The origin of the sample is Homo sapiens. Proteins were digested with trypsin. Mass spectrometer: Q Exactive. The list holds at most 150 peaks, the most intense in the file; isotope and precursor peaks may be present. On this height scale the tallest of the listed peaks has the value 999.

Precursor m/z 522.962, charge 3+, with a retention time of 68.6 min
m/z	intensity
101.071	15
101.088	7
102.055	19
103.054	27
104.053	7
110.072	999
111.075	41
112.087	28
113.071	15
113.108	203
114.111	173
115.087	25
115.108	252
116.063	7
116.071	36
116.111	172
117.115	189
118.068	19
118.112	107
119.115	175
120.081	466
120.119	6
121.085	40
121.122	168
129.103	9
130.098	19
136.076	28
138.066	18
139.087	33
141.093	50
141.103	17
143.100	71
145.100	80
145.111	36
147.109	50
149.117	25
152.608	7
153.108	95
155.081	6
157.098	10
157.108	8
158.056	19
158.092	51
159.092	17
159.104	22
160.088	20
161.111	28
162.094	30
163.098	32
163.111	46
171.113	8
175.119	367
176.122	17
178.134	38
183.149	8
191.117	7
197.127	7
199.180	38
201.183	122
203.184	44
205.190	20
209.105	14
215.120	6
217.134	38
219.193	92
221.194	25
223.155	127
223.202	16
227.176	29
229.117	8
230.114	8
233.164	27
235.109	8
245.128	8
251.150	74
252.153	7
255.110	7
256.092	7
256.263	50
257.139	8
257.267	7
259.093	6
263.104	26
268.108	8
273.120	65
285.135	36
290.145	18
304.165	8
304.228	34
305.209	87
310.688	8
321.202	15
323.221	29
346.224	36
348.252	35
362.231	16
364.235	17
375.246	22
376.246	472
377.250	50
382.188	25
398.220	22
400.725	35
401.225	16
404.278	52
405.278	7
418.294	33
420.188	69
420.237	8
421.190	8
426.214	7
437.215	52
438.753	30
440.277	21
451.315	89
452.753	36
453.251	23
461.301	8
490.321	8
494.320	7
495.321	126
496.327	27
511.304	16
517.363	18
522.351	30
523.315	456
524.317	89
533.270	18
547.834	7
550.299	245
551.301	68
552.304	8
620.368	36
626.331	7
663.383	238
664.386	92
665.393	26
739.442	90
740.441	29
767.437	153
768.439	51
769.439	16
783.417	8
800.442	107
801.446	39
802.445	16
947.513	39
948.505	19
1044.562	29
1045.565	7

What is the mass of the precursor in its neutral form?
The m/z less the proton mass (1.00728), all multiplied by 3, is 1565.864 Da.

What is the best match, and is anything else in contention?
(+304.21)-AFPFHIIFDR
Match confidence: near certain

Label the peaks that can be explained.
y1 175.119, y2 290.145, y3 437.215, y4 550.299, y5 663.383, y6 800.442, y6²⁺ 400.725, y7 947.513, y8 1044.562, b1 376.246, b3 620.368, b4 767.437, b5²⁺ 452.753, y1-H2O 157.108, y1-NH3 158.092, y2-NH3 273.120, y3-NH3 420.188, y4-NH3 533.270, y6-NH3 783.417, a1 348.252, a2 495.321, a4 739.442, internal II-CO 199.180, internal FP-CO 217.134, internal HI-CO 223.155, internal II 227.176, internal FD-CO 235.109, internal FP 245.128, internal HI 251.150, internal FH-CO 257.139, internal FD 263.104, internal FH 285.135, internal HII 364.235, internal PFH 382.188, internal FHI 398.220, internal FHII 511.304, immonium H 110.072, immonium R-NH3 112.087, tag reporter 113.108, tag reporter 114.111, tag reporter 115.108, tag reporter 116.111, tag reporter 117.115, tag reporter 118.112, tag reporter 119.115, tag reporter 120.119, tag reporter 121.122, immonium H+i 111.075, y1+i 176.122, internal HI+i 252.153, b1+i 377.250, y6²⁺+i 401.225, y3-NH3+i 421.190, b5²⁺+i 453.251, a2+i 496.327, y4+i 551.301, y4+2i 552.304, y5+i 664.386, y5+2i 665.393, a4+i 740.441, b4+i 768.439, b4+2i 769.439, y6+i 801.446, y6+2i 802.445, y8+i 1045.565

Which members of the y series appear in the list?
y1, y2, y3, y4, y5, y6, y7 and y8.